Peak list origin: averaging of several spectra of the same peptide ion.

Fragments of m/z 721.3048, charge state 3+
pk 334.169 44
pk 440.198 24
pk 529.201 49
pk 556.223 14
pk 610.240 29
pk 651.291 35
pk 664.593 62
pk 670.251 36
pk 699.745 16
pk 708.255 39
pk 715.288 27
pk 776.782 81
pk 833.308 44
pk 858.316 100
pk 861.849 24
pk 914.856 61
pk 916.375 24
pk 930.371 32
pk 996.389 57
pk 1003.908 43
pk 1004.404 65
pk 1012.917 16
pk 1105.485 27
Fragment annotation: y13++ at 858.316, y12++ at 776.782, b16++ 13C at 1004.404, y15+++ at 664.593, y14++ at 914.856, y15++ at 996.389, y8++ at 529.201, y6 at 833.308, b3 at 334.169, b16++ at 1003.908, y11++ at 708.255, y5 at 670.251, b15++ at 930.371, y14+++ at 610.240, parent-H2O+++ at 715.288, b9 at 1105.485, y3 at 440.198, b14++ at 861.849, y11-NH3++ at 699.745
ID: GLYLYHQDDSHYDDHFH, probability 99%
Theoretical neutral mass: 2160.8926 Da; Matched intensity: 91%; Backbone bonds with an ion: 11 of 16

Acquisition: organism=Zea mays. Precursor fragmentation: CID.